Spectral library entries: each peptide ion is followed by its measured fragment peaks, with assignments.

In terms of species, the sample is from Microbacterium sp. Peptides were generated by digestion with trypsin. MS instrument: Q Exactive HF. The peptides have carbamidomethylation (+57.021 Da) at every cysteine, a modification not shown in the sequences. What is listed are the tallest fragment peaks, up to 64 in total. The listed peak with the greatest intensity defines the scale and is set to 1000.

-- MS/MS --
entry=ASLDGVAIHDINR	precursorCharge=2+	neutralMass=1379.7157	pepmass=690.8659
productMz = 175.119 | rel = 189 | label = y1
productMz = 201.502 | rel = 210
productMz = 212.879 | rel = 291
productMz = 302.563 | rel = 234
productMz = 654.331 | rel = 1000 | label = y5
productMz = 722.950 | rel = 198
productMz = 767.417 | rel = 634 | label = y6
productMz = 838.454 | rel = 945 | label = y7
productMz = 862.261 | rel = 225
productMz = 994.548 | rel = 243 | label = y9
productMz = 1109.560 | rel = 390 | label = y10
Assignment confidence: secure, 99%

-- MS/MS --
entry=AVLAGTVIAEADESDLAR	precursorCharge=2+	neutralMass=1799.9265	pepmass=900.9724
productMz = 171.113 | rel = 196 | label = b2
productMz = 244.279 | rel = 123
productMz = 284.195 | rel = 253 | label = b3
productMz = 359.241 | rel = 156 | label = y3
productMz = 495.294 | rel = 157 | label = b6-18
productMz = 690.337 | rel = 142 | label = y6
productMz = 1005.455 | rel = 167 | label = y9
productMz = 1076.487 | rel = 759 | label = y10
productMz = 1189.563 | rel = 1000 | label = y11
productMz = 1288.632 | rel = 149 | label = y12
productMz = 1376.830 | rel = 147
productMz = 1389.673 | rel = 181 | label = y13
productMz = 1446.723 | rel = 193 | label = y14
Assignment confidence: secure, 99%